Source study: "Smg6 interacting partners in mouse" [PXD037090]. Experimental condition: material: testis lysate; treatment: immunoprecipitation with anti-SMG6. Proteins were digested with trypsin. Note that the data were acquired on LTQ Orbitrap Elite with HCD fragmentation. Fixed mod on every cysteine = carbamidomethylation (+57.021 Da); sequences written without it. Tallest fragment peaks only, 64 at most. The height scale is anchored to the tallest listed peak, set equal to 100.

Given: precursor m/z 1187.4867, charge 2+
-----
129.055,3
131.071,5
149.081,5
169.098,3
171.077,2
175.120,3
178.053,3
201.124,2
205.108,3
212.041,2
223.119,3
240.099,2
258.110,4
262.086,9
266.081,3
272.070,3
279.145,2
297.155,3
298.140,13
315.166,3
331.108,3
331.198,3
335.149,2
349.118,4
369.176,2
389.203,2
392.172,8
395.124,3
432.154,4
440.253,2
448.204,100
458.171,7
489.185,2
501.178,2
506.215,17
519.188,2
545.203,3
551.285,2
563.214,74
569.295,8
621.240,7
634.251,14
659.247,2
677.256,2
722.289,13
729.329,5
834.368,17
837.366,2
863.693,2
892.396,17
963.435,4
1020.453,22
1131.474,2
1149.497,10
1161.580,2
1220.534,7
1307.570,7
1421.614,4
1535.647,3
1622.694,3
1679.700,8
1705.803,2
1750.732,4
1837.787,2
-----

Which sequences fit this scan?
TCSTSSAGSNNSAEGAGLTDNGCR
Estimated probability: 0.99
Next best: -

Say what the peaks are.
175.120 = y1 | 335.149 = y2 | 392.172 = y3 | 506.215 = y4 | 621.240 = y5 | 722.289 = y6 | 892.396 = y8 | 963.435 = y9 | 1020.453 = y10 | 1149.497 = y11 | 1220.534 = y12 | 1307.570 = y13 | 1421.614 = y14 | 1535.647 = y15 | 1622.694 = y16 | 1679.700 = y17 | 1750.732 = y18 | 1837.787 = y19 | 262.086 = b2 | 349.118 = b3 | 489.185 = y4-NH3 | 1131.474 = y11-H2O | 331.108 = b3-H2O | 432.154 = b4-H2O | 519.188 = b5-H2O | 677.256 = b7-H2O | 240.099 = int(AEG-H2O) | 258.110 = int(AEG)

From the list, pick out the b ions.
b2 and b3.

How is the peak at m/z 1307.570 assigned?
m/z 1307.570 represents y13, namely the last 13 residues (SAEGAGLTDNGCR), charge 1+.